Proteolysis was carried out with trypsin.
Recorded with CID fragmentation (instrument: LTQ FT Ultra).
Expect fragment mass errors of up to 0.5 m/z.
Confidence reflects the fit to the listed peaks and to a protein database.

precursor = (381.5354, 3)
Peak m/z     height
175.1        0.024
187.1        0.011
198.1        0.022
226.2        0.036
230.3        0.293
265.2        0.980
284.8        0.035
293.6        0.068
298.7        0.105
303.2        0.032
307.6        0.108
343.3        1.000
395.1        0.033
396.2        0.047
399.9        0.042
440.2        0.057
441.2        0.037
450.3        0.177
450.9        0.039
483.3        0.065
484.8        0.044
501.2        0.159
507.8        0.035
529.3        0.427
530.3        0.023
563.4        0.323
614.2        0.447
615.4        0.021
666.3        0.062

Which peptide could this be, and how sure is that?
1. RQDTLPEAGR (0.99)

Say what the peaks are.
175.1 (y1), 303.2 (y3), 529.3 (y5), 265.2 (y5^2), 501.2 (b4), 614.2 (b5), 307.6 (b5^2), 483.3 (b4-18), 298.7 (b5-18^2), 530.3 (y5+i), 615.4 (b5+i)

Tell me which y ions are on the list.
y1, y3 and y5.

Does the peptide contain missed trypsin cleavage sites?
1 missed, following R1.

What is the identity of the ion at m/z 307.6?
At m/z 307.6: b5^2, corresponding to the first 5 residues (RQDTL), charge 2+.

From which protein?
E3 ubiquitin-protein ligase RNF26 (RNF26, Q9BY78), residues 324 to 333.